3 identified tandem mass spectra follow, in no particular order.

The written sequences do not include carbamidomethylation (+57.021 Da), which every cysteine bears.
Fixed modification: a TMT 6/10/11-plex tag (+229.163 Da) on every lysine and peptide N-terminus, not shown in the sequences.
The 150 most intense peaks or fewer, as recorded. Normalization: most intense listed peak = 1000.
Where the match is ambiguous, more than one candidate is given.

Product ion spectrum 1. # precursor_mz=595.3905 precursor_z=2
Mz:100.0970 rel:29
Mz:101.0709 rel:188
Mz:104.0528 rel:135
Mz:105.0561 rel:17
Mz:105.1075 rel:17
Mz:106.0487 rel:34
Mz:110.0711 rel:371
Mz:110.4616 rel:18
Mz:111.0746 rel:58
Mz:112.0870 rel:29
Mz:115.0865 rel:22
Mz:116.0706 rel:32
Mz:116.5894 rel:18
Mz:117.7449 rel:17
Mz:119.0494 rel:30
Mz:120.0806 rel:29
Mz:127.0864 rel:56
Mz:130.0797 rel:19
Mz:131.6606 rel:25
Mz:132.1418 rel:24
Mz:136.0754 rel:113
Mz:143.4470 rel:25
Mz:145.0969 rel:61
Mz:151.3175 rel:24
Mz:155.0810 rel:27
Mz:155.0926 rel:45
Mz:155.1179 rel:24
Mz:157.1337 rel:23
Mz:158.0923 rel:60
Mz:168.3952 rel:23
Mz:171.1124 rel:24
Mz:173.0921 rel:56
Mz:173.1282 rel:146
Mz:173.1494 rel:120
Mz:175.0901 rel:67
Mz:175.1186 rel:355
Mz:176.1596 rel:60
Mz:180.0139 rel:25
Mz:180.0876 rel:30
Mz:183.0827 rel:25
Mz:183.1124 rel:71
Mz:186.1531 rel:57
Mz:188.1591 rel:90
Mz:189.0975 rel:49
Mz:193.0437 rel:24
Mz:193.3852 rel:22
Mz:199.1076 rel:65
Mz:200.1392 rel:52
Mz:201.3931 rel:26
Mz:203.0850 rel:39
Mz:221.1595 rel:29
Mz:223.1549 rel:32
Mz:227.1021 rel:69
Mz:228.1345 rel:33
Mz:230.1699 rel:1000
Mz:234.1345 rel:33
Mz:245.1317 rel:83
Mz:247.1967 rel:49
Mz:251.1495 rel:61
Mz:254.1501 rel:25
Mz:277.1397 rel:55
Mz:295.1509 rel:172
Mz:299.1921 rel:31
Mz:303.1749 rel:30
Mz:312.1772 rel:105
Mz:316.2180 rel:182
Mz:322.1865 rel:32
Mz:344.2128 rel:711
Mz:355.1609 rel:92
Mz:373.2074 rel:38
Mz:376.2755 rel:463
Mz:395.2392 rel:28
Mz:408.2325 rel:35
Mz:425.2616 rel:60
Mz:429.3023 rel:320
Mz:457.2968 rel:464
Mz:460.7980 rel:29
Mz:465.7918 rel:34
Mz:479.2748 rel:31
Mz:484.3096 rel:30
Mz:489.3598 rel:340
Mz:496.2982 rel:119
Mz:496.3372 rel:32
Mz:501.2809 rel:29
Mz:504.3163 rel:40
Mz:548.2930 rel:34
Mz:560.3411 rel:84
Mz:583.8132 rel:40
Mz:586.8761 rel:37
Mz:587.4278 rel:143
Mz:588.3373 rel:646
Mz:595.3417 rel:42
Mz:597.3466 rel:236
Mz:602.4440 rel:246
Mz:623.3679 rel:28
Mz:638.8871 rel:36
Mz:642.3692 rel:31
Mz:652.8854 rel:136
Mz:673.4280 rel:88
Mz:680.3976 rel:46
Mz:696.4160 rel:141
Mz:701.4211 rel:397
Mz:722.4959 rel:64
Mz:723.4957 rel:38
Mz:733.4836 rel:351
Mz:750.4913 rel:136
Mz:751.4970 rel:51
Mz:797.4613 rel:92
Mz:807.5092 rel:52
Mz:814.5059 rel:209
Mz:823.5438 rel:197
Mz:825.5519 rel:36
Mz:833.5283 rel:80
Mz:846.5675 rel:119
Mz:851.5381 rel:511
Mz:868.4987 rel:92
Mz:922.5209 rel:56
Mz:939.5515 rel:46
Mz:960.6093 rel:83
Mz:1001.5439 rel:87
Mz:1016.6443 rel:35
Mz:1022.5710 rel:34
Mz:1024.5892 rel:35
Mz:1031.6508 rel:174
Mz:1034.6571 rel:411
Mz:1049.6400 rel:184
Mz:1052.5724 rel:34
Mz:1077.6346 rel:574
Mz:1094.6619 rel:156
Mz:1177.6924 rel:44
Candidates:
#1 GGIMLLK (prob. 95%)
Modified residues: only the fixed ones
Backbone bonds with an ion: 5 of 6
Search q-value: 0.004
Interpreted peaks: imm(M) (104.0528); imm(M) 13C (105.0561); tag ion (230.1699); a2 (316.2180); b2 (344.2128); y1 (376.2755); a3 (429.3023); b3 (457.2968); y2 (489.3598); a4 (560.3411); precursor-NH3^2+ (586.8761); b4 (588.3373); y3 (602.4440); a5 (673.4280); b5 (701.4211); y4 (733.4836); b6 (814.5059); y5 (846.5675)

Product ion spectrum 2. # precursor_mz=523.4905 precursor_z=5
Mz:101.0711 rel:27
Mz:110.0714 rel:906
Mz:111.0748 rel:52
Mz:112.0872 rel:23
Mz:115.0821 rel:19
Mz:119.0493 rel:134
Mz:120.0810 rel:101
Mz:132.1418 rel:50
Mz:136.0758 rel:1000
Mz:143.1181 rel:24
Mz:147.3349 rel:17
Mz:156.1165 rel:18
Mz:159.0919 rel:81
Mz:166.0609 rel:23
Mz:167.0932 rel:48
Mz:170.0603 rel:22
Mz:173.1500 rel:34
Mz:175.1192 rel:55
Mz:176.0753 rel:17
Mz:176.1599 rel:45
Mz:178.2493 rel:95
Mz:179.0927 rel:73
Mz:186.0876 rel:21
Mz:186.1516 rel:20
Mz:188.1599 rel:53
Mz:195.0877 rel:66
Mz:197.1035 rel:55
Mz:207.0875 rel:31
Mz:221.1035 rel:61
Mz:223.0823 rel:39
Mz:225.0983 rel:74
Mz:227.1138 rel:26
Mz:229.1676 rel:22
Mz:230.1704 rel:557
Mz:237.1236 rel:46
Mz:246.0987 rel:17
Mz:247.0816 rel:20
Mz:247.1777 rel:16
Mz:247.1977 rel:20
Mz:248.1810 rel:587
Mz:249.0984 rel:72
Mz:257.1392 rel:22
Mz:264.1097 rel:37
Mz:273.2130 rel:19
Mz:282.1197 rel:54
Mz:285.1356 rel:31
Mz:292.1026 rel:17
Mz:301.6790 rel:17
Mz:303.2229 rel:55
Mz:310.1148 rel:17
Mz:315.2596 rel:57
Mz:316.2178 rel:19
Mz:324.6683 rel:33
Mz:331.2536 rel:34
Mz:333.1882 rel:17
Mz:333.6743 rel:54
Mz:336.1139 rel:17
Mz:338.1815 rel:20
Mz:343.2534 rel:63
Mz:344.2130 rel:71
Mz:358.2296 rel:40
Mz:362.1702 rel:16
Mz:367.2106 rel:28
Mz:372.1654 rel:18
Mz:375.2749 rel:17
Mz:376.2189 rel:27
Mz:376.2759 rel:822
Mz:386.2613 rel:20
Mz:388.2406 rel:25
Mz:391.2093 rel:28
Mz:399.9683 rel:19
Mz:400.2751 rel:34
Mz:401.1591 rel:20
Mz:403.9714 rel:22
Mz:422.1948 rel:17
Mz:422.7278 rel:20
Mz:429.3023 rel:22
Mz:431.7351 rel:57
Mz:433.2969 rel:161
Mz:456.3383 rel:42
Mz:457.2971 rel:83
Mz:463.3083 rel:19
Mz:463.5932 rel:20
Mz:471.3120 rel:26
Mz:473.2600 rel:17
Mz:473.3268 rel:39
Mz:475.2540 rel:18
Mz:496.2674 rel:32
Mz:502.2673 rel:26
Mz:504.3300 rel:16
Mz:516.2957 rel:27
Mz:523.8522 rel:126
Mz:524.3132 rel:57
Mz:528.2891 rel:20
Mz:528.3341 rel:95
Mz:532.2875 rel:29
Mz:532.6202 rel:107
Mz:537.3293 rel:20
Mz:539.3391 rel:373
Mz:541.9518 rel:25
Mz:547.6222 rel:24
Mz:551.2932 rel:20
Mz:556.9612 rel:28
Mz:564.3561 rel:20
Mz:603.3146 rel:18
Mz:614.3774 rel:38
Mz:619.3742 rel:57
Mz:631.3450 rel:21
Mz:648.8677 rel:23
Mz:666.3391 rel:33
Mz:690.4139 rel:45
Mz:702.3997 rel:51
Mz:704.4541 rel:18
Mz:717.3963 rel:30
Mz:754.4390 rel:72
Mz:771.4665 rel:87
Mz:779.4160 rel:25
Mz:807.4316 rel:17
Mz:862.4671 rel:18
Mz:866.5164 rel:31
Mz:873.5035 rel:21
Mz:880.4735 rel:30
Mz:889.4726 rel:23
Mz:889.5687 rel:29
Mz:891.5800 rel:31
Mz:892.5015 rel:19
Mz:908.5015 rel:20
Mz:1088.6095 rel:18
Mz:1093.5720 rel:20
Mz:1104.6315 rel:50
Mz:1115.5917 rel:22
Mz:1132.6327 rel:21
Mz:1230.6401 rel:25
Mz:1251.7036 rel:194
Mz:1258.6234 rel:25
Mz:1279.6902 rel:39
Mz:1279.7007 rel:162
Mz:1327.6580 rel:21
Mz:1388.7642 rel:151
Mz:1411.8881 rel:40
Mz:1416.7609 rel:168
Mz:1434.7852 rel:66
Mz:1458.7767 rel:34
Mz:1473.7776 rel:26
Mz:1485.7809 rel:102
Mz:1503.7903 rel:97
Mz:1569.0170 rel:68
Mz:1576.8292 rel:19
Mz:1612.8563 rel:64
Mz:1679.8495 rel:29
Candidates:
#1 NLASRPYTFHSHGITYYK (prob. 90%)
Modified residues: only the fixed ones
Backbone bonds with an ion: 13 of 17
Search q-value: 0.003
Interpreted peaks: imm(H) (110.0714); imm(H) 13C (111.0748); imm(R-NH3) (112.0872); imm(F) (120.0810); imm(Y) (136.0758); int HG-CO (167.0932); int HG (195.0877); int HS-CO (197.1035); int HS-H2O (207.0875); int HS (225.0983); tag ion (230.1704); int FH-CO (257.1392); int SHG-H2O (264.1097); int SHG (282.1197); int FH (285.1356); a1 (316.2178); b1 (344.2130); int PYT (362.1702); int FHS (372.1654); y1 (376.2759); a2 (429.3023); b2 (457.2971); b7^2+ (516.2957); b3 (528.3341); y2 (539.3391); b12^3+ (547.6222); b9-H2O^2+ (631.3450); y3 (702.3997); b5-NH3 (754.4390); b5 (771.4665); a8 (1104.6315); b8 (1132.6327); a9 (1251.7036); b9 (1279.7007); a10 (1388.7642); b10 (1416.7609); b11-H2O (1485.7809); b11 (1503.7903); b13-H2O (1679.8495)

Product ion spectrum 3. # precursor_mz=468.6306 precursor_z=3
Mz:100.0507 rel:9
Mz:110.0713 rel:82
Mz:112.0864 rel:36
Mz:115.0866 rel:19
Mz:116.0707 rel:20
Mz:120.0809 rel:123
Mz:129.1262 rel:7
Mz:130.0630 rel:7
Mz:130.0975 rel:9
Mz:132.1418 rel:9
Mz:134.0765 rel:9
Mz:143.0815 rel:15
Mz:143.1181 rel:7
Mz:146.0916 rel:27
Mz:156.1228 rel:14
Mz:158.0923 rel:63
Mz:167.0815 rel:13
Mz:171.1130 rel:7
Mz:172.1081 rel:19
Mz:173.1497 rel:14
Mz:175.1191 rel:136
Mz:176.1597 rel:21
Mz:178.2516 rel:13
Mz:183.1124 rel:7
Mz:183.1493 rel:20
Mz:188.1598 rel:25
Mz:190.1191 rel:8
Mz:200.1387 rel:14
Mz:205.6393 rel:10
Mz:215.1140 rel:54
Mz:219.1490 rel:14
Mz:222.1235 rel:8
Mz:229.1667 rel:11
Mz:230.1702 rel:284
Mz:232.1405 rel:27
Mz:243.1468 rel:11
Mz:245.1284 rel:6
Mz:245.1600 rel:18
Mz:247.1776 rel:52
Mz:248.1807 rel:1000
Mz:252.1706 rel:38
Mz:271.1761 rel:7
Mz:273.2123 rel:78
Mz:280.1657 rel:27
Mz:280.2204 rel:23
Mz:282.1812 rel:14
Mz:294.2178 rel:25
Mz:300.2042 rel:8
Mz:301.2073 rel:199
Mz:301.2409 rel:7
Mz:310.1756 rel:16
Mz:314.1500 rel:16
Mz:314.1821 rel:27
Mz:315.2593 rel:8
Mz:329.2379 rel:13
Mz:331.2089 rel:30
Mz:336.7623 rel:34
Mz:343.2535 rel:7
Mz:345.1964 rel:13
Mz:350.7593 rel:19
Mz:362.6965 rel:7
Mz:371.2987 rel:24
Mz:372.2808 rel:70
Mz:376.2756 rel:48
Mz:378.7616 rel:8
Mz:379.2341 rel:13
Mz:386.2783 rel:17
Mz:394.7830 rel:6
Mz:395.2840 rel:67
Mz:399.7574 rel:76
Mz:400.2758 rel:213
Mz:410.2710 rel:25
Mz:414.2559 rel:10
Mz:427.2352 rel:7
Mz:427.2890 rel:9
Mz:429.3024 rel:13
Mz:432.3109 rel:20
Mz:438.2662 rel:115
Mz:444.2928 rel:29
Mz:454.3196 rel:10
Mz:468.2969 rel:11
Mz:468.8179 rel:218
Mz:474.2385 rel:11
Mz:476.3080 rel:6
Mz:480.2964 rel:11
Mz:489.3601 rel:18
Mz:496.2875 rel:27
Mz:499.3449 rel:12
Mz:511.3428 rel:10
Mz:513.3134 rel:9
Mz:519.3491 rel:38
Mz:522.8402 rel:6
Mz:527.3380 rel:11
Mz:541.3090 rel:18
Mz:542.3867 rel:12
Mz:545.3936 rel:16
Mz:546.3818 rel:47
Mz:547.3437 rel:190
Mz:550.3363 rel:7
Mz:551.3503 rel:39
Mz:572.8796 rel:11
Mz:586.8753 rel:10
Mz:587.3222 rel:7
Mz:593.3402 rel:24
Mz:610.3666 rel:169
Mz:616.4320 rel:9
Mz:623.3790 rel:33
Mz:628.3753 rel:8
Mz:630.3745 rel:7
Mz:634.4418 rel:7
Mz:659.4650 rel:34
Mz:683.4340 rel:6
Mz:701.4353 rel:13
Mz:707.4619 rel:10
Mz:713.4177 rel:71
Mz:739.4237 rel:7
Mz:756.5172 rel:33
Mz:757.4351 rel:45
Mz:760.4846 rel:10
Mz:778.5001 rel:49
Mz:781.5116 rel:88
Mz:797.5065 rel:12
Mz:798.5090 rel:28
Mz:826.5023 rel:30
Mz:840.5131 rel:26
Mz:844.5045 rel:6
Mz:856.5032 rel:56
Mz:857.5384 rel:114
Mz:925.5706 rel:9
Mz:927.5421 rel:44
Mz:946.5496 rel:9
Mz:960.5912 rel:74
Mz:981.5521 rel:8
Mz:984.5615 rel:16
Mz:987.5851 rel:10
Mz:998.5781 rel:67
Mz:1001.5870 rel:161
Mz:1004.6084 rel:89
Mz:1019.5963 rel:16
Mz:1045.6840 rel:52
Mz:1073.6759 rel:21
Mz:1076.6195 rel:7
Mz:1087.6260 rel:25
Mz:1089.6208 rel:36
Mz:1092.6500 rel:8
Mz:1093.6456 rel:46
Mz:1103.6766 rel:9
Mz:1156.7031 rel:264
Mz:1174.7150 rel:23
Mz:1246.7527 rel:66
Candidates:
#1 AVFRAITIAGR (prob. 90%)
Modified residues: only the fixed ones
Backbone bonds with an ion: 8 of 10
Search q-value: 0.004
Interpreted peaks: imm(R-NH3) (112.0864); imm(F) (120.0809); reporter (129.1262); y1-NH3 (158.0923); y1 (175.1191); y2-NH3 (215.1140); tag ion (230.1702); y2 (232.1405); a1 (273.2123); b1 (301.2073); a2 (372.2808); b5-NH3^2+ (379.2341); b2 (400.2758); b6^2+ (444.2928); a3 (519.3491); b3 (547.3437); b8^2+ (551.3503); b9^2+ (586.8753); y7 (701.4353); y8-NH3 (840.5131); y8 (857.5384); y9-NH3 (987.5851); y9 (1004.6084); y10 (1103.6766)

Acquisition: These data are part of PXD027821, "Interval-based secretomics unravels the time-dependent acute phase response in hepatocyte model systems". The sample originates from Homo sapiens. Sample details: material: secretome (cell culture supernatant). Enzyme used for proteolysis: trypsin. The mass spectrometer was Q Exactive.